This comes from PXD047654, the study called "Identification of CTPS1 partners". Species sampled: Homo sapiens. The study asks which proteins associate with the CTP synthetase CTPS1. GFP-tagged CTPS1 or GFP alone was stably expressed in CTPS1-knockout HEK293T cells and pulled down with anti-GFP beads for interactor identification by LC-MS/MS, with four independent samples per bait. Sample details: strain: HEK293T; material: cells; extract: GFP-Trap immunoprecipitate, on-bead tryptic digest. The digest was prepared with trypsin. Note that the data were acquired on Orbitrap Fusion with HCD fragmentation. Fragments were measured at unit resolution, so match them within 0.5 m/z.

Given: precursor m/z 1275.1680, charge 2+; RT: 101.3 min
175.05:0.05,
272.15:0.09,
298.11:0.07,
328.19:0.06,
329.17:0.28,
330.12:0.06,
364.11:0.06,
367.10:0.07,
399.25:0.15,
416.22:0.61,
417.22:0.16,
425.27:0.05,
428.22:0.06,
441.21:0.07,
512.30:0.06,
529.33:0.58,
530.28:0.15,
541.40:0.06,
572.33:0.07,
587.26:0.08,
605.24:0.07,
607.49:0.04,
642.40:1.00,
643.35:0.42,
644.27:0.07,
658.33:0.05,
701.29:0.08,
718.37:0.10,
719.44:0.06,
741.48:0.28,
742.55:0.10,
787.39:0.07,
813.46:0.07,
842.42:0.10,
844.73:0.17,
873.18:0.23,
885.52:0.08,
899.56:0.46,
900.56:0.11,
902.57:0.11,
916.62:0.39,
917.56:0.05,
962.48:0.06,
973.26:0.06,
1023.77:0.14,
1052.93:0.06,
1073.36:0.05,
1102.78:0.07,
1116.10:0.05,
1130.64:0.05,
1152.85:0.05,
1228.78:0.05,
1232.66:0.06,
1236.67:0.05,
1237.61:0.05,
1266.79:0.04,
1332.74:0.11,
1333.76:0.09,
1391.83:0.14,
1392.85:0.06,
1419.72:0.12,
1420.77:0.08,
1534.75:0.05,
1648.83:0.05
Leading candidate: ILTFDQLALDSPKGC[Trioxidation]GTVLLSGPR (moderate, 70%)
Explained peaks: 175.05 [y1+] | 272.15 [y2+] | 328.19 [b3+] | 329.17 [y3+] | 399.25 [y4-NH3+] | 416.22 [y4+] | 417.22 [y4+ isotope] | 512.30 [y5-NH3+] | 529.33 [y5+] | 530.28 [y5+ isotope] | 572.33 [b5-H2O+] | 642.40 [y6+] | 643.35 [y6+ isotope] | 701.29 [b6-NH3+] | 718.37 [b6+] | 741.48 [y7+] | 742.55 [y7+ isotope] | 813.46 [b7-H2O+] | 842.42 [y8+] | 885.52 [b8-NH3+] | 899.56 [y9+] | 900.56 [y9+ isotope] | 902.57 [b8+] | 916.62 [y18++] | 1130.64 [b10+] | 1332.74 [y13+] | 1333.76 [y13+ isotope] | 1419.72 [y14+] | 1420.77 [y14+ isotope] | 1534.75 [y15+]